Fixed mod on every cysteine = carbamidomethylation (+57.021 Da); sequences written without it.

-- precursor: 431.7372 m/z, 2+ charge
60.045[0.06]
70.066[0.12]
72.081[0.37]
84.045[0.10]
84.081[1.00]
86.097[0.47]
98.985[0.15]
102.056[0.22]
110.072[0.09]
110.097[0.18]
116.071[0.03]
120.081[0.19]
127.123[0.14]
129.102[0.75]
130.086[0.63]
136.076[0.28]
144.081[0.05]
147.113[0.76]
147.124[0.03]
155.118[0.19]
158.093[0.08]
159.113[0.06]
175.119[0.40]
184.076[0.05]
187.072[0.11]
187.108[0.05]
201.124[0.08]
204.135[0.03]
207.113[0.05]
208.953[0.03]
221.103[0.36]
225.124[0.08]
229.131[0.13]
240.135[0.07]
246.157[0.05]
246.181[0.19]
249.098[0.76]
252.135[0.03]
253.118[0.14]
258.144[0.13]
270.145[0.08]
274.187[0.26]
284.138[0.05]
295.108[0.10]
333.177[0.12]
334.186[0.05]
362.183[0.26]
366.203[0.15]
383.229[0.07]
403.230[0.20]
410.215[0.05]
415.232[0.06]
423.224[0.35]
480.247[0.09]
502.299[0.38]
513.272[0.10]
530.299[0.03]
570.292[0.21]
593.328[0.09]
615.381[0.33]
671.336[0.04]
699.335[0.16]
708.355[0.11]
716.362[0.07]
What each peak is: y(1) = 147.113, y(3) = 333.177, y(4) = 480.247, y(5) = 593.328, y(6) = 708.355, b(1) = 155.118, b(2) = 270.145, b(3) = 383.229, b(4) = 530.299, b(6) = 716.362, y(1)-H2O = 129.102, y(1)-NH3 = 130.086, y(2)-H2O = 258.144, b(2)-H2O = 252.135, b(2)-NH3 = 253.118, b(3)-NH3 = 366.203, b(4)-NH3 = 513.272, b(5)-NH3 = 570.292, b(6)-NH3 = 699.335, a(1) = 127.123, a(4) = 502.299, precursor-NH3^2+ = 423.224, immonium E-H2O = 84.045, immonium K-NH3 = 84.081, immonium L/I = 86.097, immonium E = 102.056, immonium F = 120.081
Top candidate: [Delta:H(2)C(2)]-KDLFGEK, strong, 90%
Modified residues: an acetaldehyde adduct on the N-terminus
Precursor mass error: +0.3 ppm
Explained intensity: 56%
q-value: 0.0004
Observed mass: 861.460 Da

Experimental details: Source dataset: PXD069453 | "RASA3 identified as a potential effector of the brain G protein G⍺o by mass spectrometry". The specimen is from Mus musculus. Conditions of this sample: material: whole brain lysate immunoprecipitate; treatment: anti-Gαo IP, GTPγS; dose: 100 µM nucleotide; extract: gel plug in-gel tryptic digest. The sample was digested using trypsin. These spectra were measured on Q Exactive Plus.